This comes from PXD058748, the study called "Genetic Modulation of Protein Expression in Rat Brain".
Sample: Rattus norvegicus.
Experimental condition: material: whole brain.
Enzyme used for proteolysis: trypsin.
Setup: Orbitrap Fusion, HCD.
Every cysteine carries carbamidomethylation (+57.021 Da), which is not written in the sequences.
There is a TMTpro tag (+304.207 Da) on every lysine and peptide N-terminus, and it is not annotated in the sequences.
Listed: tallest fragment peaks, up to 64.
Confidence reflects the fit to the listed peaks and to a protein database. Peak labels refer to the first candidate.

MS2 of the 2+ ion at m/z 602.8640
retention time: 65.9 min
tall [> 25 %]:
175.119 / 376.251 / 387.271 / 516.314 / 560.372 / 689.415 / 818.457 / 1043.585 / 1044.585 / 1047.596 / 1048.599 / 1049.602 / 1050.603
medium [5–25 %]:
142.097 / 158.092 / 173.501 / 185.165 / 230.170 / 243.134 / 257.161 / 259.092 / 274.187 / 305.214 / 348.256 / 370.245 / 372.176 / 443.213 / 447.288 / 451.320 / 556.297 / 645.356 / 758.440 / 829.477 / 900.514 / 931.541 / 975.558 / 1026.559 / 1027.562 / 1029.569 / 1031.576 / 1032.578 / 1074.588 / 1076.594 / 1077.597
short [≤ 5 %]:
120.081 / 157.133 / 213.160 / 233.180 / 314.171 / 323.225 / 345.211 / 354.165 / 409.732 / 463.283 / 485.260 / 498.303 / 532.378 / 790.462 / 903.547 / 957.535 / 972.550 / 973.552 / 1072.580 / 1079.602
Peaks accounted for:
- y1 +R, 175.119
- y2 +V, 274.187
- y3 +L, 387.271
- y4 +E, 516.314
- y5 +E, 645.356
- y6 +L, 758.440
- y7 +A, 829.477
- b1 +A, 376.251
- b2 +A, 447.288
- b3 +L, 560.372
- b4 +E, 689.415
- b5 +E, 818.457
- b6 +L, 931.541
- y1-NH3, 158.092
- y2-NH3, 257.161
- y3-NH3, 370.245
- y4-H2O, 498.303
- a1, 348.256
- a3, 532.378
- a5, 790.462
- a6, 903.547
- LV-CO internal, 185.165
- LV internal, 213.160
- LE internal, 243.134
- EE internal, 259.092
- ALE internal, 314.171
- LEE-H2O internal, 354.165
- LEE internal, 372.176
- ALEE internal, 443.213
- LEEL internal, 485.260
- intact tag, 305.214
Candidate: AALEELVR
Match probability: 0.99
Modifications: only the fixed ones | Theoretical neutral mass: 1203.7148 Da | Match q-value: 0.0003 | Taxon: Rattus norvegicus | Residues whose order the peaks leave open: none